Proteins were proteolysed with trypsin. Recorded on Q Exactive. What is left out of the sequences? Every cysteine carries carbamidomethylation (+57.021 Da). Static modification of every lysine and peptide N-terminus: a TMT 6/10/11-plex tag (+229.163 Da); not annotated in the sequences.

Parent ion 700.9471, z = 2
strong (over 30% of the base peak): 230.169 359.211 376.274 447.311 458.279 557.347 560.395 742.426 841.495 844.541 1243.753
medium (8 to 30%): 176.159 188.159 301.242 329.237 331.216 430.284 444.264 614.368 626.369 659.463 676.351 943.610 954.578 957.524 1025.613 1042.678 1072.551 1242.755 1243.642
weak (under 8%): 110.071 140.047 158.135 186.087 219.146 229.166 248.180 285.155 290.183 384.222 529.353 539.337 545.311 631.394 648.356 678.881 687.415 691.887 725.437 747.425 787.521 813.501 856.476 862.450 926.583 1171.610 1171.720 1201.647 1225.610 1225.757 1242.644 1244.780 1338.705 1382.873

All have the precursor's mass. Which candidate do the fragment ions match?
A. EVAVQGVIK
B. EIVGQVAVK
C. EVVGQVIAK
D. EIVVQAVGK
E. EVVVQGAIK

C, namely EVVGQVIAK. b and y ions matched: 6 for A, 4 for B, 16 for C, 4 for D and 10 for E.

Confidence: 0.99
Explained peaks:
ion	m/z
y1 +K	376.274
y2 +A	447.311
y3 +I	560.395
y4 +V	659.463
y5 +Q	787.521
y6 +G	844.541
y7 +V	943.610
y8 +V	1042.678
b1 +E	359.211
b2 +V	458.279
b3 +V	557.347
b4 +G	614.368
b5 +Q	742.426
b6 +V	841.495
b7 +I	954.578
b8 +A	1025.613
y7-NH3	926.583
b3-H2O	539.337
a1	331.216
a2	430.284
a3	529.353
a6	813.501
GQ internal	186.087
VGQ internal	285.155
VVGQ internal	384.222
tag ion	230.169